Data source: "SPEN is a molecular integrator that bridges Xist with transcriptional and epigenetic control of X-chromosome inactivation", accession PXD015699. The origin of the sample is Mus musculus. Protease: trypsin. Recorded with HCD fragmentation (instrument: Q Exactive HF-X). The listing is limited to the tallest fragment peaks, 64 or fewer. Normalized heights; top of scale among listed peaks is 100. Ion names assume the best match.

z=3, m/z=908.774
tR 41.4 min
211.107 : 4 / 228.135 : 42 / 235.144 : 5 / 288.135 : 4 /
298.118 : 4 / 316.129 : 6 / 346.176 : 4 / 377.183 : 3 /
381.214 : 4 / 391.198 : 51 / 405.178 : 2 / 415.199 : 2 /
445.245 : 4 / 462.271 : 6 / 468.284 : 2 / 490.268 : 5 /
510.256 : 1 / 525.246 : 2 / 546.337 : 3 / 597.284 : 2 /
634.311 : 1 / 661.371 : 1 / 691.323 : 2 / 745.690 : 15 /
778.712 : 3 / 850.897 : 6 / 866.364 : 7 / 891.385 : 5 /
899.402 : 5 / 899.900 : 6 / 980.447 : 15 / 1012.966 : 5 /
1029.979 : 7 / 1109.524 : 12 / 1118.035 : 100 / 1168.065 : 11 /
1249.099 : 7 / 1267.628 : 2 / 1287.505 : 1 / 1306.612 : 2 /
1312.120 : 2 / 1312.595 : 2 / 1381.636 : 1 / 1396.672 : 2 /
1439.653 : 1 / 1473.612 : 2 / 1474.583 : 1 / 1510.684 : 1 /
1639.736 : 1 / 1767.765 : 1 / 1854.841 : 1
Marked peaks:
  1118.035 y19²⁺
  391.198 b3
  228.135 b2
  1109.524 y19-NH3²⁺
  1249.099 y21²⁺
  462.271 a4
  1012.966 y17²⁺
  490.268 b4
  381.214 y3
  211.107 b2-NH3
  377.183 NYV internal
  778.712 y20³⁺
  691.323 y12²⁺
  597.284 y5
  468.284 PLEK internal
  1639.736 y14
  1381.636 y12
  1510.684 y13
  1767.765 y15
  510.256 y4
Ranked matches:
1. LNYVPLEKQEEERQEGGQSESFK | 99%
PTMs: none
Elemental formula: C117H182N32O43
Explained intensity: 67%
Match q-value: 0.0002
Organism: Mus musculus
Measured neutral mass: 2723.300 Da